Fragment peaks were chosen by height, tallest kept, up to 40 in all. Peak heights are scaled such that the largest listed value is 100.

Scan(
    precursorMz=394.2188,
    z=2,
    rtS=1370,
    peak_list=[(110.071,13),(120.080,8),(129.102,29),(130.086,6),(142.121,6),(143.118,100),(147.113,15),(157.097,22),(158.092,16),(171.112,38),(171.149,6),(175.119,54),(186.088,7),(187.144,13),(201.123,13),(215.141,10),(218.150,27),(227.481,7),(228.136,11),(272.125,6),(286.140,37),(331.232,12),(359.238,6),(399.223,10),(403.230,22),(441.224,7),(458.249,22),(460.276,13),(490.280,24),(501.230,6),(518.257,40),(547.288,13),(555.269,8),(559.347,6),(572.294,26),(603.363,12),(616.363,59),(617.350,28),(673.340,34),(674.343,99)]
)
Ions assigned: y1 +R at 175.119, y3 +LD at 403.230, y4 +D at 518.257, y6 +GV at 674.343, b2 +LG at 171.112, y1-NH3 at 158.092, y4-NH3 at 501.230, a2 at 143.118, internal GV-CO at 129.102, internal GV at 157.097, internal GVD at 272.125
Shortlist:
  LGVDLDR | confident, 98%
PTMs: none | Formula: C33H58N10O12 | Calculated monoisotopic mass: 786.4236 Da | Precursor error: -0.7 ppm | Matched intensity: 48% | Source protein: NADH dehydrogenase [ubiquinone] iron-sulfur protein 5 (NDUFS5, Q02379) | Residues: 10-16 | Protein's organism: Bos taurus | Measured neutral mass: 786.423 Da

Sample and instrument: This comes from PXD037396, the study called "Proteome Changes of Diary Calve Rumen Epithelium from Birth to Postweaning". Species sampled: Bos taurus. Sample details: strain: Holstein; material: rumen epithelium. Digested with trypsin. The spectra come from Q Exactive HF, and fragmentation was by HCD.